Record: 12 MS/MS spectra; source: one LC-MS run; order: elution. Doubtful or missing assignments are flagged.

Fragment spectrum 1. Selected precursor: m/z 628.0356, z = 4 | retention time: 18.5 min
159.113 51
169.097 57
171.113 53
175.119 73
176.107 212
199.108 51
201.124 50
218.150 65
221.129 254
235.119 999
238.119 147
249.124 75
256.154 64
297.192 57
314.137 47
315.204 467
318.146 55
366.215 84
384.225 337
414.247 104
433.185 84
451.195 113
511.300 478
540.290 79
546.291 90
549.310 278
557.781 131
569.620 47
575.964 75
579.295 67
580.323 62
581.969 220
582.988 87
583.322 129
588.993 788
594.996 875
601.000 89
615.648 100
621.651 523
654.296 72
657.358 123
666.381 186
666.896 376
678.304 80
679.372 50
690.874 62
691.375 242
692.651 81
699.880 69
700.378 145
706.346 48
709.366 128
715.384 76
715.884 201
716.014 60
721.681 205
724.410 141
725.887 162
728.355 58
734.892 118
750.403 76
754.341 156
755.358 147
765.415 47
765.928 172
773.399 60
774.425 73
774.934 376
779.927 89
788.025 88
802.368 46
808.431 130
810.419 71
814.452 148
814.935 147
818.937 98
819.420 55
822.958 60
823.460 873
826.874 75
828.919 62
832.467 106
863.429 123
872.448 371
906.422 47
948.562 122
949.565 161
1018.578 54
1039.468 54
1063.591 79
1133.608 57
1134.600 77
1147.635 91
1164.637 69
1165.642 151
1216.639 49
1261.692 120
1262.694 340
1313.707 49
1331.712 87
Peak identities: y1 = 175.119, y4 = 414.247, y5 = 511.300, y5^2+ = 256.154, y6 = 678.304, y17^3+ = 654.296, y20^3+ = 754.341, y21^3+ = 788.025, b2 = 249.124, b14^2+ = 802.368, y6-H3PO4 = 580.323, y7-H3PO4 = 709.366, y8-H3PO4 = 808.431, b3-H2O = 318.146, a2 = 221.129
Suggested sequence: FTSVNHDAKEEC[Carbamidomethyl]GKVES[Phospho]PPAAR
Certainty: probable, 90%
Cleavages seen: 8 of 21

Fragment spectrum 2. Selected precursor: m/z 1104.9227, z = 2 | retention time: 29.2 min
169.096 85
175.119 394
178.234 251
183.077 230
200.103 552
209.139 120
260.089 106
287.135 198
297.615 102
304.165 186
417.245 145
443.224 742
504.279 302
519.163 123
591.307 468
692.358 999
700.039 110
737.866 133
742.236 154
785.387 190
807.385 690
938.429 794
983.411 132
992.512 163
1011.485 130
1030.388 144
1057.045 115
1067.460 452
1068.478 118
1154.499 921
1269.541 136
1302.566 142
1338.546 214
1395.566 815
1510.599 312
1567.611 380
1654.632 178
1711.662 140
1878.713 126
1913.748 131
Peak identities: y1 = 175.119, y2 = 304.165, y3 = 417.245, y4 = 504.279, y5 = 591.307, y6 = 692.358, y7 = 807.385, y8 = 938.429, y9 = 1067.460, y10 = 1154.499, b2 = 200.103, b3 = 287.135, y12-H3PO4 = 1338.546, y13-H3PO4 = 1395.566, b2-NH3 = 183.077
Suggested sequence: AQSNGSGNGS[Phospho]DSEMDTSSLER
Certainty: probable, 95%
Cleavages seen: 12 of 20

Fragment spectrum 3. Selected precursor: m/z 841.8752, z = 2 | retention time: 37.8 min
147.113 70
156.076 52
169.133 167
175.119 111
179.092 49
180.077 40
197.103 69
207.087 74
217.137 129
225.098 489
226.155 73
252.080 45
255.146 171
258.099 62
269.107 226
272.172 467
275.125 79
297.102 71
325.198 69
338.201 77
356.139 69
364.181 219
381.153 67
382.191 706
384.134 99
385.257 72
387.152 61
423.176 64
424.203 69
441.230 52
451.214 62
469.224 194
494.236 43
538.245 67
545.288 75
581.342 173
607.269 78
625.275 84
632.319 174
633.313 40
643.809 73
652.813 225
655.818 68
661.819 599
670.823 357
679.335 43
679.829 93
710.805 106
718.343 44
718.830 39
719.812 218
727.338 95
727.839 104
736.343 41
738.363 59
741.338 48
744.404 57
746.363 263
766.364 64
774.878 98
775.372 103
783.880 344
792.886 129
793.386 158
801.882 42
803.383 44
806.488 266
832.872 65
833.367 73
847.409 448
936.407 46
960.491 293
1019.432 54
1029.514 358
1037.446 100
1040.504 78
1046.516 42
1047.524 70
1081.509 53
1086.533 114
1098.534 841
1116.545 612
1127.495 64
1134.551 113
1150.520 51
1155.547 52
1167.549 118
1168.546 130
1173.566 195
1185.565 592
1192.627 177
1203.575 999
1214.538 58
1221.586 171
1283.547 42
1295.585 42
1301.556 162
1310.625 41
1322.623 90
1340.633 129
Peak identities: y1 = 175.119, y2 = 272.172, y3 = 385.257, y4 = 545.288, y5 = 632.319, y6 = 746.363, y7 = 847.409, y8 = 960.491, y9 = 1127.495, y11 = 1301.556, y12^2+ = 719.812, b3 = 382.191, b4 = 469.224, y2-NH3 = 255.146, y9-H3PO4 = 1029.514, y10-H3PO4 = 1116.545, y11-H3PO4 = 1203.575, y11-H2O = 1283.547, y12-H3PO4 = 1340.633, y12-H3PO4^2+ = 670.823, y12-H2O^2+ = 710.805, y13-H3PO4^2+ = 736.343, b3-H2O = 364.181, b4-H2O = 451.214, b5-H2O = 538.245, b6-H3PO4 = 625.275, b7-H3PO4 = 738.363, a2 = 217.137, a4 = 441.230, p-H3PO4^2+ = 792.886, p-H2O^2+ = 832.872, p-NH3^2+ = 833.367, int(HS-CO) = 197.103, int(HS-H2O) = 207.087, int(HS) = 225.098, int(MH) = 269.107, int(MHS) = 356.139, p-H3PO4^2+ 13C = 793.386
Suggested sequence: LMHSSS[Phospho]LTNSC[Carbamidomethyl]IPR
Certainty: probable, 85%
Alternatives: LMHSS[Phospho]SLTNSC[Carbamidomethyl]IPR [outside chance, 10%]
The doubt is over which residue is modified.
Cleavages seen: 12 of 13

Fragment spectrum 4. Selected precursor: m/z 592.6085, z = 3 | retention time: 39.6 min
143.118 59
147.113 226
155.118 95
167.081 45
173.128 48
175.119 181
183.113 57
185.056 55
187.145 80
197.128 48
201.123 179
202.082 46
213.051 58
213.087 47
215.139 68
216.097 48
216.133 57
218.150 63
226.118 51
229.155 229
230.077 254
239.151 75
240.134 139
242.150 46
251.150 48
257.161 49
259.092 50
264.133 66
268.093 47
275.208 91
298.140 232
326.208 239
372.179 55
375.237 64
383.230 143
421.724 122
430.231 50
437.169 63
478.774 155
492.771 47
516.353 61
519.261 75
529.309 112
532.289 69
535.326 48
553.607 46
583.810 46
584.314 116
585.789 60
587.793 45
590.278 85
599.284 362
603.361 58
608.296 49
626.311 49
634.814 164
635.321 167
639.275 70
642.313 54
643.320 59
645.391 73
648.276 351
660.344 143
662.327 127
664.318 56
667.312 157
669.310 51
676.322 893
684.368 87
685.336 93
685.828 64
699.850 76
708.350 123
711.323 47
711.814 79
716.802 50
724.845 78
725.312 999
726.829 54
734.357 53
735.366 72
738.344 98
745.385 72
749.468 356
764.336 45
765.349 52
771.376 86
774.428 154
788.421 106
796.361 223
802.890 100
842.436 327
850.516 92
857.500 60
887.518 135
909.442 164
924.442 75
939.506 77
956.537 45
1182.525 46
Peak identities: y1 = 175.119, y6 = 796.361, y7 = 909.442, y11^2+ = 634.814, y12^2+ = 708.350, b2 = 230.077, y13-NH3^2+ = 765.349, b2-NH3 = 213.051, a2 = 202.082, y11^2+ 13C = 635.321
Suggested sequence: DNMFSGSKINYTENR
Certainty: probable, 90%
Cleavages seen: 6 of 14

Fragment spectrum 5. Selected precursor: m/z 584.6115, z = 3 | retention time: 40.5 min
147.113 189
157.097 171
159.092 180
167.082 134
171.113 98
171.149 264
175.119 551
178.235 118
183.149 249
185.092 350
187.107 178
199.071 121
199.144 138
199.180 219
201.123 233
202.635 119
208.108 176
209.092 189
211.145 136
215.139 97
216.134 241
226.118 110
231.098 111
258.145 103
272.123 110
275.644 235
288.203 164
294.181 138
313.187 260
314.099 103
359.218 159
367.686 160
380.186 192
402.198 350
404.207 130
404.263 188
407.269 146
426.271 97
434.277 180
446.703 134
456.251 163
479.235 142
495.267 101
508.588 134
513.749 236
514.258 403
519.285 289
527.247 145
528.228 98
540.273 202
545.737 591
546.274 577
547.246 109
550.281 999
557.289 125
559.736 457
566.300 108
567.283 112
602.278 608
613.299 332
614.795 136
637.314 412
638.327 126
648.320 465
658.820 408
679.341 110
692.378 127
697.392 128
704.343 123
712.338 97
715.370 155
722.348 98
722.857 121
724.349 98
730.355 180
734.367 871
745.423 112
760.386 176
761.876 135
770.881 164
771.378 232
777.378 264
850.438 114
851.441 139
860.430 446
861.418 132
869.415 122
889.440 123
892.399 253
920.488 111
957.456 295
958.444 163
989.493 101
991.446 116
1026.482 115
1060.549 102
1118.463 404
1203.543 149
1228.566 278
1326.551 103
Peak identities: y1 = 175.119, y4 = 550.281, y4^2+ = 275.644, y5 = 637.314, y6 = 734.367, y6^2+ = 367.686, y9^2+ = 528.228, y12 = 1326.551, b2 = 211.145, b4 = 426.271, b7 = 697.392, y7-H3PO4^2+ = 402.198, y9-H3PO4 = 957.456, y9-H3PO4^2+ = 479.235, y12-H3PO4^2+ = 614.795, y15-H3PO4^2+ = 770.881, b10-H3PO4 = 920.488, a2 = 183.149, int(PSS) = 272.123, int(PSK) = 313.187, y15-H3PO4^2+ 13C = 771.378
Suggested sequence: LPSKPSSPGS[Phospho]PSPMFR
Certainty: secure, 99%
Cleavages seen: 7 of 15

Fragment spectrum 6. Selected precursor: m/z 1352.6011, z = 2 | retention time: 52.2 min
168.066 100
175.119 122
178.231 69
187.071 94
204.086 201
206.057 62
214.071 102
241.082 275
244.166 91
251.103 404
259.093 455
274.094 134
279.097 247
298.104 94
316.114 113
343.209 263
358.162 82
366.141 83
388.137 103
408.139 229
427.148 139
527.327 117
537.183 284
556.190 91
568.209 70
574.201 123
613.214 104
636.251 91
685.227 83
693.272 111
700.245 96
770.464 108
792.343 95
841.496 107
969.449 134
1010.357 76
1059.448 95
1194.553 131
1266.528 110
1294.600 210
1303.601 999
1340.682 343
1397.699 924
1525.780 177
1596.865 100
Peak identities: y1 = 175.119, y3 = 343.209, y5 = 527.327, y8 = 770.464, y9 = 841.496, y14 = 1340.682, y15 = 1397.699, y16 = 1525.780, y17 = 1596.865, y24-H3PO4^2+ = 1194.553, b9-H3PO4 = 1010.357, b12-H3PO4 = 1266.528, p-H3PO4^2+ = 1303.601, int(EE-H2O) = 241.082, int(EE) = 259.093, int(DEA-H2O) = 298.104, int(DEA) = 316.114
Suggested sequence: AFYGS[Phospho]EEDEAKGPGSEEAATAALPAR
Certainty: probable, 90%
Cleavages seen: 9 of 25

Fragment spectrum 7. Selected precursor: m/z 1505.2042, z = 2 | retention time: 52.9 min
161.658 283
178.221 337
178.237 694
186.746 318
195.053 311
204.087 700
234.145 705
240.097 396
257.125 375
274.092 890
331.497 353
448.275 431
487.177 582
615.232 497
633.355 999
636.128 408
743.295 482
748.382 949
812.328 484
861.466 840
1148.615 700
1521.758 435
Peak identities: y2 = 234.145, y4 = 448.275, y6 = 633.355, y7 = 748.382, y8 = 861.466, y11 = 1148.615, b4 = 487.177, b5 = 615.232, b7 = 743.295, int(QQ) = 257.125
Suggested sequence: DDQQQGASLGTSQDNSQTSSLIDGQTLSK
Certainty: probable, 90%
Cleavages seen: 9 of 28

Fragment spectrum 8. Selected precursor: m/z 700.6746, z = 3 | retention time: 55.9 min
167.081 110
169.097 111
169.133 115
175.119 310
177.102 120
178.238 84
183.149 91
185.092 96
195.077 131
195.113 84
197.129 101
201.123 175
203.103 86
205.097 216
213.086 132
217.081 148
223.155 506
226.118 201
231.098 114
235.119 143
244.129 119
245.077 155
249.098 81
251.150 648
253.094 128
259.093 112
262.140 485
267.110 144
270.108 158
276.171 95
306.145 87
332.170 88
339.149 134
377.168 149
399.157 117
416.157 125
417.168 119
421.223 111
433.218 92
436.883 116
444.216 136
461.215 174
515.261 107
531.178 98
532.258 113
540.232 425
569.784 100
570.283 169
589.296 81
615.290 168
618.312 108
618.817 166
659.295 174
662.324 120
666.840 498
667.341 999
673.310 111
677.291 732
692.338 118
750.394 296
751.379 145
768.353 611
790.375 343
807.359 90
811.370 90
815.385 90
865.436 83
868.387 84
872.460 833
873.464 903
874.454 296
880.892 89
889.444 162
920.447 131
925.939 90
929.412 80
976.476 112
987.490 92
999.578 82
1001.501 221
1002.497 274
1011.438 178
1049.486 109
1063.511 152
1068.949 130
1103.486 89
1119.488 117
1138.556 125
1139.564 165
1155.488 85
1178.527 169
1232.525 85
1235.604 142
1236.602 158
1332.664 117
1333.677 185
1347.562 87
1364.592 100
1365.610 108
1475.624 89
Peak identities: y1 = 175.119, y4 = 444.216, y5 = 515.261, y6 = 662.324, y8 = 872.460, y9 = 1001.501, y10 = 1138.556, y10^2+ = 569.784, y11 = 1235.604, y11^2+ = 618.312, y12 = 1332.664, y12^2+ = 666.840, b2 = 251.150, b5 = 540.232, b7 = 768.353, a2 = 223.155, int(AGP) = 226.118, int(GPD) = 270.108, int(PPH) = 332.170, int(PPHE) = 461.215, y8 13C = 873.464, y9 13C = 1002.497, y10 13C = 1139.564, y11 13C = 1236.602, y12 13C = 1333.677
Suggested sequence: HLSDSLDPPHEPLFAGPDR
Certainty: secure, 99%
Cleavages seen: 11 of 18

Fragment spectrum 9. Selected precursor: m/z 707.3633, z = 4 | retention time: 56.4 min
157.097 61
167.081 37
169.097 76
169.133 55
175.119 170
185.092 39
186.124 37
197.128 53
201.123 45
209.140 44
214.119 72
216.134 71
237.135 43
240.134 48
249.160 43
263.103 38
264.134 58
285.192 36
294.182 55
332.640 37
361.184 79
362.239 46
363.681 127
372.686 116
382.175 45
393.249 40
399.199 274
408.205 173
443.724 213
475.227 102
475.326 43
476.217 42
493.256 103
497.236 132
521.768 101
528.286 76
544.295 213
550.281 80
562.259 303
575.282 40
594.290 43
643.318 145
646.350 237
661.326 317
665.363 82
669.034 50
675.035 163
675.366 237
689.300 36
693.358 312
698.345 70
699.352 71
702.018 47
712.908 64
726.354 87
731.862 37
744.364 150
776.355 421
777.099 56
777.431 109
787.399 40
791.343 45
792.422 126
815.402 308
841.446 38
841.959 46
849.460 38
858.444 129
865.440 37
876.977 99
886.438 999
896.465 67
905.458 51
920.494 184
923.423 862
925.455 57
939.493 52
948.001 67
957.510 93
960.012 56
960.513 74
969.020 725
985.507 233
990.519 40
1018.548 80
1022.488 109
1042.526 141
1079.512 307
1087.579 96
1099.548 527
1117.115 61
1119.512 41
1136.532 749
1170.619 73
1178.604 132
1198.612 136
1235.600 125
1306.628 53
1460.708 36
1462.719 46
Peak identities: y3 = 362.239, y4 = 475.326, y12^2+ = 712.908, y15^2+ = 876.977, y16^2+ = 920.494, y17^2+ = 969.020, y17^3+ = 646.350, y18^2+ = 1018.548, y21^3+ = 777.099, y17-H2O^2+ = 960.012, y17-NH3^2+ = 960.513, b6-H3PO4 = 497.236, b7-H3PO4 = 594.290, b8-H3PO4 = 693.358, b9-H3PO4 = 792.422, y21^3+ 13C = 777.431
Suggested sequence: T[Phospho]SAASPPVVPSAEQPRPIVEEELSKK
Certainty: uncertain, 40%
Alternatives: TSAAS[Phospho]PPVVPSAEQPRPIVEEELSKK [outside chance, 35%]; TS[Phospho]AASPPVVPSAEQPRPIVEEELSKK [outside chance, 15%]
The doubt is over which residue is modified.
Apparently also in the isolation window: RGTGGVDTAAVGGVFDVSNADR, charge 3, m/z 707.68; its peaks: y1 = 175.119, y3 = 361.184, y4 = 475.227, b6 = 528.286, y5 = 562.259, b7 = 643.318, y6 = 661.326, b8 = 744.364, y7 = 776.355, b9 = 815.402, b10 = 886.438, y8 = 923.423, b11 = 985.507, y9 = 1022.488, b12 = 1042.526, y10 = 1079.512, b13 = 1099.548, y11 = 1136.532, b14 = 1198.612, y12 = 1235.600, b16 = 1460.708

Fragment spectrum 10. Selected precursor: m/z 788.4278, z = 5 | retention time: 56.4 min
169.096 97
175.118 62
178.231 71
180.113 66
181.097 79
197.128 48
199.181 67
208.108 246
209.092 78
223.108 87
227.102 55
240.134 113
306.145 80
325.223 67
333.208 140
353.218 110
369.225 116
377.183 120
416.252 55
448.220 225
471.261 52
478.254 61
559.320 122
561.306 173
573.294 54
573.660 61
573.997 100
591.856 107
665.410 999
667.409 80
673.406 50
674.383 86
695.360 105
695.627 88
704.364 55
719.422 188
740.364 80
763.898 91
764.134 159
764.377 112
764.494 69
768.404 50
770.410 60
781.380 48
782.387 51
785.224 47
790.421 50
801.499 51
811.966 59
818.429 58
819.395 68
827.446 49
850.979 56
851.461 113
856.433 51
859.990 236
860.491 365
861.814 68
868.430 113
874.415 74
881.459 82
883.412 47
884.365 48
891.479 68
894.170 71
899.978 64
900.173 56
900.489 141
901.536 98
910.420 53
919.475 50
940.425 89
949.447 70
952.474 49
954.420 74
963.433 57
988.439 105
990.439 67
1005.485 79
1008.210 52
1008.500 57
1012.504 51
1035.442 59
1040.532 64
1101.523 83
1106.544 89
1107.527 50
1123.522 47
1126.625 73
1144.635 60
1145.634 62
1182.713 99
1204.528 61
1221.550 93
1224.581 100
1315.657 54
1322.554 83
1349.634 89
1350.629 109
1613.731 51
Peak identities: y1 = 175.118, y3 = 369.225, y6 = 665.410, y6^2+ = 333.208, y8 = 901.536, y11 = 1182.713, y11^2+ = 591.856, y14^2+ = 719.422, y17^2+ = 859.990, y17^3+ = 573.660, y31^3+ = 1040.532, b28^3+ = 919.475, y17-H2O^2+ = 850.979, b2-H2O = 208.108, b2-NH3 = 209.092, b3-NH3 = 306.145, b4-NH3 = 377.183, b5-NH3 = 448.220, b6-NH3 = 561.306, b7-H2O = 673.406, b7-NH3 = 674.383, b8-H2O = 801.499, b12-NH3 = 1144.635, int(PAA) = 240.134, int(PVK) = 325.223, int(PAAL) = 353.218, y17^3+ 13C = 573.997, y17^2+ 13C = 860.491, b12-NH3 13C = 1145.634
Suggested sequence: QPPAALIKPASSPPSQSAS[Phospho]PVKPPSPGTPALHVPAKPPR
Certainty: outside chance, 25%
Alternatives: QPPAALIKPASS[Phospho]PPSQSASPVKPPSPGTPALHVPAKPPR [outside chance, 15%]; QPPAALIKPASSPPSQSASPVKPPS[Phospho]PGTPALHVPAKPPR [outside chance, 10%]; QPPAALIKPASSPPSQS[Phospho]ASPVKPPSPGTPALHVPAKPPR [outside chance, 5%]
The doubt is over which residue is modified.

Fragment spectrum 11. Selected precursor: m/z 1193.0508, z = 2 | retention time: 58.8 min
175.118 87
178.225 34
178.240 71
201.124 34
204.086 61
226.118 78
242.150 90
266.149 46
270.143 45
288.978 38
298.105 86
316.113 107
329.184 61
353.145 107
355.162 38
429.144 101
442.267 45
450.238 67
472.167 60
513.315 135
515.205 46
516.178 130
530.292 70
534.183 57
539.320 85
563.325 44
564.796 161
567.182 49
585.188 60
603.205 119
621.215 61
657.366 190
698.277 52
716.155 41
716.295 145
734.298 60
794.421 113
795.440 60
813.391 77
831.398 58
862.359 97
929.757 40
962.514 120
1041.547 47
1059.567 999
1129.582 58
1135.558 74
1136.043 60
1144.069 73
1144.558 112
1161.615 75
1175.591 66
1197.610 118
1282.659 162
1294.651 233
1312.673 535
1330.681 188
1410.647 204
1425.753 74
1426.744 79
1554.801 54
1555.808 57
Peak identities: y1 = 175.118, y4 = 513.315, y6 = 657.366, y7 = 794.421, y9 = 962.514, y10 = 1059.567, y13 = 1410.647, b3 = 316.113, b5 = 534.183, b6 = 621.215, b7 = 734.298, b8 = 862.359, y10-H2O = 1041.547, y11-H3PO4^2+ = 564.796, y13-H3PO4 = 1312.673, y14-H3PO4 = 1425.753, b3-H2O = 298.105, b4-H2O = 429.144, b5-H2O = 516.178, b6-H2O = 603.205, b7-H2O = 716.295, int(SI) = 201.124, int(PQ) = 226.118, int(IQ) = 242.150, int(PPA) = 266.149, int(SIQ) = 329.184, int(SIQI) = 442.267, y14-H3PO4 13C = 1426.744
Suggested sequence: EADMSSIQIPSS[Phospho]PPAHGSPQLR
Certainty: secure, 98%
Cleavages seen: 12 of 21

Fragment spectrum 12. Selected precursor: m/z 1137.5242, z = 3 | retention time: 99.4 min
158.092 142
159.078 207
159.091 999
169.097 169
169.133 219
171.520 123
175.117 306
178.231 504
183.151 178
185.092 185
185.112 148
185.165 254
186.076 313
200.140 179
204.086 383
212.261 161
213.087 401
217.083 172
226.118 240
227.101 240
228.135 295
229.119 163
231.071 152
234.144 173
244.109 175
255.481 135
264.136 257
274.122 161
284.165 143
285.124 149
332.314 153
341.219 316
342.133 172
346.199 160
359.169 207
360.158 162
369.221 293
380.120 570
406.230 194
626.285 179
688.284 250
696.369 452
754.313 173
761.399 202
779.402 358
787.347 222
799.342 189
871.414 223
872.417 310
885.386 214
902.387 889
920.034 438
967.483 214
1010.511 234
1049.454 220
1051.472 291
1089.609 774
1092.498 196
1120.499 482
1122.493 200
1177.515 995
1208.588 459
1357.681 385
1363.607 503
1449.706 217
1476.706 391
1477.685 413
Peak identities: y7 = 696.369, b3 = 359.169, b6 = 688.284, b8 = 902.387, b9 = 1049.454, b10 = 1120.499, b11 = 1177.515, b12 = 1363.607, y8-H3PO4 = 779.402, b27-H3PO4^2+ = 1476.706, a10 = 1092.498, int(T[Phospho]PT) = 380.120, W immonium = 159.091
Suggested sequence: RSDAEEVDFAGWLC[Carbamidomethyl]STIGLNQPST[Phospho]PTHAASI
Certainty: favoured, 70%
Alternatives: RSDAEEVDFAGWLC[Carbamidomethyl]STIGLNQPS[Phospho]TPTHAASI [outside chance, 10%]
The doubt is over which residue is modified.

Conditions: The sample is from Mus musculus. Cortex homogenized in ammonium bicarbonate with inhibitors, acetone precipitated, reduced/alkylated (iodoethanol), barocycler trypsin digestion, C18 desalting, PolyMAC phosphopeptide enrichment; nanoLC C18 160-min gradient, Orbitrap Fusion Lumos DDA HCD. The sample: strain: C57; material: sensorimotor cortex homogenate; treatment: alpha-synuclein preformed fibrils; time: 3 months post-injection; extract: phosphopeptide enrichment (PolyMAC). Proteins were subjected to digestion with trypsin. Instrument: Orbitrap Fusion Lumos, HCD.